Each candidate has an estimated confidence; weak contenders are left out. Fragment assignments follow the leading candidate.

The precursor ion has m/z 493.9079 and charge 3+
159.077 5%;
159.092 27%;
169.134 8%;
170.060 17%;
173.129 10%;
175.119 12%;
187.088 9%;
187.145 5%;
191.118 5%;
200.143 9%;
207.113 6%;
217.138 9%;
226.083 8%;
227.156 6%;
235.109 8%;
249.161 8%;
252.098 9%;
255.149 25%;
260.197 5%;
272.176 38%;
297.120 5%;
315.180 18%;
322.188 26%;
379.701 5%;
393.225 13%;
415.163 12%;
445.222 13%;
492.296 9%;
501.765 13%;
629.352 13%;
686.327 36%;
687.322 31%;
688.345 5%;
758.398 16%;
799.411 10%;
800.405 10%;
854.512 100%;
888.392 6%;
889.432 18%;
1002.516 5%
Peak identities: 315.180 [y5++] | 889.432 [y7] | 758.398 [y6] | 501.765 [y8++] | 445.222 [y7++] | 629.352 [y5] | 393.225 [y3] | 175.119 [y1] | 492.296 [y4] | 226.083 [b2-H2O] | 297.120 [b3-H2O] | 379.701 [y6++] | 1002.516 [y8]
Ranked matches:
1) ENAYLMEHVFAR [99%]
Backbone bonds with an ion: 7 of 11
Measured neutral mass: 1478.702 Da
Stretches of unproven order: E1-Y4, F10-A11

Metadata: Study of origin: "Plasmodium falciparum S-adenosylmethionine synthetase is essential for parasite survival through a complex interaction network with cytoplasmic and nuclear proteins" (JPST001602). Conditions of this sample: organism: Plasmodium falciparum; strain: NF54; extract: streptavidin pull-down of biotinylated proteins; method: nanoLC-MS/MS Orbitrap Exploris 480 DDA positive mode. Protease used: trypsin. Which fragmentation method? HCD.